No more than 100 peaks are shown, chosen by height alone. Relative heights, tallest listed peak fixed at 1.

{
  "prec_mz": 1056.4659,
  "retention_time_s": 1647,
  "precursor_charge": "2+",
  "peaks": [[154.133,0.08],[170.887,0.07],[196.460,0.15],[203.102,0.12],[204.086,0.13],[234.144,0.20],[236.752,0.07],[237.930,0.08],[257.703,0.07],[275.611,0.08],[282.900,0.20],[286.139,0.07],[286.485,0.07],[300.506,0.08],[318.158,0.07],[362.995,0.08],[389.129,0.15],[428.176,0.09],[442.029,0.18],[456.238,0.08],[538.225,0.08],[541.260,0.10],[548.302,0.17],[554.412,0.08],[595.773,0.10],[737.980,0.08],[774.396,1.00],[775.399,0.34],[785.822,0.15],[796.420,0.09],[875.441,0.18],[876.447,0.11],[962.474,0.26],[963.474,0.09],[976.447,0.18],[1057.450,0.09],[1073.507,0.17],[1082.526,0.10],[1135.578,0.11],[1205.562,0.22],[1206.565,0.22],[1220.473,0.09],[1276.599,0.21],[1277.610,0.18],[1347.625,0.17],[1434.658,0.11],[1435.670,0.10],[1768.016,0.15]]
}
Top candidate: TTTGDDSSAADQSTPESNISK (prob. 0.99)
Mods: none; Calculated mass: 2110.9138 Da; Protein: Ras-responsive element-binding protein 1 (RREB1, A0A671WQ15); Taxon: Sparus aurata; Observed mass: 2110.917 Da; Residues the ladder does not order: T3-S7, D11-Q12, P15-E16, S17-I19, S20-K21
Marked peaks:
203.102 → b2
234.144 → y2
286.139 → b3-H2O
389.129 → TGDD internal
428.176 → PESN internal
541.260 → PESNI internal
548.302 → y5
774.396 → y7
775.399 → y7 13C
875.441 → y8
876.447 → y8 13C
962.474 → y9
963.474 → y9 13C
1073.507 → y10-NH3
1205.562 → y11
1206.565 → y11 13C
1276.599 → y12
1277.610 → y12 13C
1347.625 → y13
1434.658 → y14
1435.670 → y14 13C

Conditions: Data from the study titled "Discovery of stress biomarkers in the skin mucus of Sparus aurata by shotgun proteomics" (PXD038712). The sample was obtained from Sparus aurata. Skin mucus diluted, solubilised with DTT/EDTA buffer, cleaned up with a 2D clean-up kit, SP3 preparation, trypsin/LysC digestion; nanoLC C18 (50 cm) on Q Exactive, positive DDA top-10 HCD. Sample conditions: material: skin mucus; treatment: hypoxia. Proteolysis: trypsin. Data acquired on Q Exactive.